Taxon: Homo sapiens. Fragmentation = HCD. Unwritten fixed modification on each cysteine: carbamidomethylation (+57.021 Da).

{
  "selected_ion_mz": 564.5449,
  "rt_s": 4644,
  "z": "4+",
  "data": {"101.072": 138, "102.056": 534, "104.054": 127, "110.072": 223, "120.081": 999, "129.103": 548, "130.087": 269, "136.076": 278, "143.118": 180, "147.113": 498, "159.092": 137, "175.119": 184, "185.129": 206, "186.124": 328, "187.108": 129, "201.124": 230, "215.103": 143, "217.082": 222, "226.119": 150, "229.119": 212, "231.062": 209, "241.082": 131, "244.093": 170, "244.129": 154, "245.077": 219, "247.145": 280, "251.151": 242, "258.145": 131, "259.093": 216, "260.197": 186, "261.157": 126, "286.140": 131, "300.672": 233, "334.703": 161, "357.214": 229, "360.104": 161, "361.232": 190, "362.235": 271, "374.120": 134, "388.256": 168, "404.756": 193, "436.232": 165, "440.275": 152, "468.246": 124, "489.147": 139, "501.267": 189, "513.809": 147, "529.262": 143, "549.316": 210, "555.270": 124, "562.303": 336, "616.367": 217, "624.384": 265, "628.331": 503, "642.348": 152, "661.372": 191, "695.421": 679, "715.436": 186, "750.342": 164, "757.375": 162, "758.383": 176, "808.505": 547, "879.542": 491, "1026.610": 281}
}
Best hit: VDKDGLLDDEEFALANHLIK (0.90)
Modifications: none
Theoretical neutral mass: 2254.1481 Da
Precursor mass error: +1.0 ppm
Intensity explained: 49%
Taxon: Homo sapiens
Peak annotations: 120.081 [imm F], 695.421 [y6], 129.103 [y1-H2O], 808.505 [y7], 102.056 [imm E], 628.331 [b6], 147.113 [y1], 879.542 [y8], 1026.610 [y9], 130.087 [y1-NH3], 624.384 [y5], 110.072 [imm H], 404.756 [y7^2], 260.197 [y2], 436.232 [LANH internal], 360.104 [DDE internal], 440.275 [y8^2], 513.809 [y9^2], 215.103 [b2], 489.147 [DDEE internal], 374.120 [DEE internal], 286.140 [DGL internal], 187.108 [a2]